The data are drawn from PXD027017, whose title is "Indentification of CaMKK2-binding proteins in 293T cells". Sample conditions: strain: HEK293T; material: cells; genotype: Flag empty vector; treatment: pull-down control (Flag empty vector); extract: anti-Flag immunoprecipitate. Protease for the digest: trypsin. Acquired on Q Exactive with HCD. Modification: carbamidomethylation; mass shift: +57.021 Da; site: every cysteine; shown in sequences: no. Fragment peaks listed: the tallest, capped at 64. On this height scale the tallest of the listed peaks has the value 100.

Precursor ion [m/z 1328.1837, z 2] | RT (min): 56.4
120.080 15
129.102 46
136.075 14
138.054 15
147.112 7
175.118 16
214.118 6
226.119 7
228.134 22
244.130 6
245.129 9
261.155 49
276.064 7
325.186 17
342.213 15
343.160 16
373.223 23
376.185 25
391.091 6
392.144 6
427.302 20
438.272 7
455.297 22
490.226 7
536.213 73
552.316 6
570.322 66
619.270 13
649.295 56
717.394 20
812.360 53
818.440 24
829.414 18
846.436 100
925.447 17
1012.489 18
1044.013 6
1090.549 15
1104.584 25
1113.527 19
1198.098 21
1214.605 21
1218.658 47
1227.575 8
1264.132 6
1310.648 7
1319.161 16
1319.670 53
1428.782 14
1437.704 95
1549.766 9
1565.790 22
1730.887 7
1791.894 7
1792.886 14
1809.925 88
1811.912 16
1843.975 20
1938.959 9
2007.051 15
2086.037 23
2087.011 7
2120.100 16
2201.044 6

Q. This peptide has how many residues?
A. Residue count: 22.

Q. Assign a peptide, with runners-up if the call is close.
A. KVNIDFEPFKPINTSLYLCDNK 0.99

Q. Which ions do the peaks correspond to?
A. 147.112 is y1, 261.155 is y2, 376.185 is y3, 536.213 is y4, 649.295 is y5, 812.360 is y6, 925.447 is y7, 1012.489 is y8, 1113.527 is y9, 1227.575 is y10, 1437.704 is y12, 1565.790 is y13, 1809.925 is y15, 1938.959 is y16, 2086.037 is y17, 2201.044 is y18, 1214.605 is y20++, 1264.132 is y21++, 342.213 is b3, 455.297 is b4, 570.322 is b5, 717.394 is b6, 846.436 is b7, 1090.549 is b9, 1218.658 is b10, 1428.782 is b12, 1730.887 is b15, 1843.975 is b16, 2007.051 is b17, 1198.098 is b20++, 129.102 is y1-H2O, 244.130 is y2-NH3, 1791.894 is y15-H2O, 1792.886 is y15-NH3, 325.186 is b3-NH3, 438.272 is b4-NH3, 552.316 is b5-H2O, 829.414 is b7-NH3, 427.302 is a4, 818.440 is a7, 1319.161 is p-H2O++, 1319.670 is p-NH3++, 214.118 is int. VN, 228.134 is int. NI, 245.129 is int. PF, 276.064 is int. CD, 343.160 is int. NID, 373.223 is int. PFK, 392.144 is int. DFE, 490.226 is int. NIDF, 120.080 is imm. F, 136.075 is imm. Y

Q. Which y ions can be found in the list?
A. y1, y2, y3, y4, y5, y6, y7, y8, y9, y10, y12, y13, y15, y16, y17, y18, y20 and y21.

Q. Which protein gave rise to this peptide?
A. Eukaryotic peptide chain release factor subunit 1 (ETF1, P62495), residues 109 to 130.